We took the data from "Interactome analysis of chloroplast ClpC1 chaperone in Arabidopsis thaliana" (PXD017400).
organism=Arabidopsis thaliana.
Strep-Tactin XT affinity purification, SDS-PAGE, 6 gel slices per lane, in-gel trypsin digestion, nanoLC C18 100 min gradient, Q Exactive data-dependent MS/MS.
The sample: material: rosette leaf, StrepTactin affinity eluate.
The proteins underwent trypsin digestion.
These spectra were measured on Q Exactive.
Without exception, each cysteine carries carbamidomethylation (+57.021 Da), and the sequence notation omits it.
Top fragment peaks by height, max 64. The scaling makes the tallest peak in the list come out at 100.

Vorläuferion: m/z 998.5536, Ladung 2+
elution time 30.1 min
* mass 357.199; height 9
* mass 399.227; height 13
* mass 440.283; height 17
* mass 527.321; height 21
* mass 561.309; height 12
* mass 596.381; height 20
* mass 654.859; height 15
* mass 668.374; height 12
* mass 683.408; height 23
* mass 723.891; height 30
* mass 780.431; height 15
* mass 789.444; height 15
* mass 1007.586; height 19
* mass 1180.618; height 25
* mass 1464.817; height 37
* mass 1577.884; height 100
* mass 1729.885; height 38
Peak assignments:
  596.381 b(6)
  683.408 b(7)
  1007.586 b(10)
  561.309 b(11)²⁺
  668.374 b(13)²⁺
  1464.817 b(14)
  1577.884 b(15)
  789.444 b(15)²⁺
  723.891 b(14)-H2O²⁺
  780.431 b(15)-H2O²⁺
  440.283 internal-KPTL
Possible sequences:
1. GVKPTLSPNLNTLELIEAS (confidence 90%)
Modifications: none | Elemental formula: C88H150N22O30 | Calculated monoisotopic mass: 1995.0888 Da | Share of listed intensity explained: 71% | Cleavages seen: 7 of 18 | Observed mass: 1995.093 Da | Residues whose order the peaks leave open: G1-L6, P8-L10, T12-L13, I16-S19